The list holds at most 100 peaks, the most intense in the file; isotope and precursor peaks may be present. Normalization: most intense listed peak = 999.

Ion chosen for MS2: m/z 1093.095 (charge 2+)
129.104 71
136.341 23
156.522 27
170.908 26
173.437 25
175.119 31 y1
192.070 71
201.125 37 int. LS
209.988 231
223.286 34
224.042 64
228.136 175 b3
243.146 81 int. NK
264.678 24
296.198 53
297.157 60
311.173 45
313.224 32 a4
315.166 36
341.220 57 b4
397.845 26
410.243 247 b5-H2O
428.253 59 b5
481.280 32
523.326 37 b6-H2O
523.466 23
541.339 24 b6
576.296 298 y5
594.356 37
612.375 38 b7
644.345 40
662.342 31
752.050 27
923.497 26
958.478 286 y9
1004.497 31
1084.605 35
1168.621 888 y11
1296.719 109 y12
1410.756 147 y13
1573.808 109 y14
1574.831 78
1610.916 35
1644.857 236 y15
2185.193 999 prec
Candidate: GAVLSIAYNKPIPAVDGNVMR
Chance of being right: 99%
Mods: none; Formula: C97H161N27O28S; Theoretical neutral mass: 2184.1725 Da; Matched intensity: 76%; Cleavages seen: 11 of 20; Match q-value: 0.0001; Source protein: Adenine DNA glycosylase (mutY, O31584); Measured neutral mass: 2184.175 Da; Residues the ladder does not order: G1-V3, P11-I12, P13-D16, G17-M20

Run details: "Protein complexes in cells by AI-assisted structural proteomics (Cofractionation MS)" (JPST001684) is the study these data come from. Material from Bacillus subtilis subsp. subtilis str. 168 was analysed. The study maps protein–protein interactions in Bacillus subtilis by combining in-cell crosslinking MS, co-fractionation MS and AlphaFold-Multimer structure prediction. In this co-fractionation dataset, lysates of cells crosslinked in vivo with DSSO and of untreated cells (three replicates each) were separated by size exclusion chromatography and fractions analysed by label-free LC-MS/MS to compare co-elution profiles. Protease: trypsin. MS used: Q Exactive.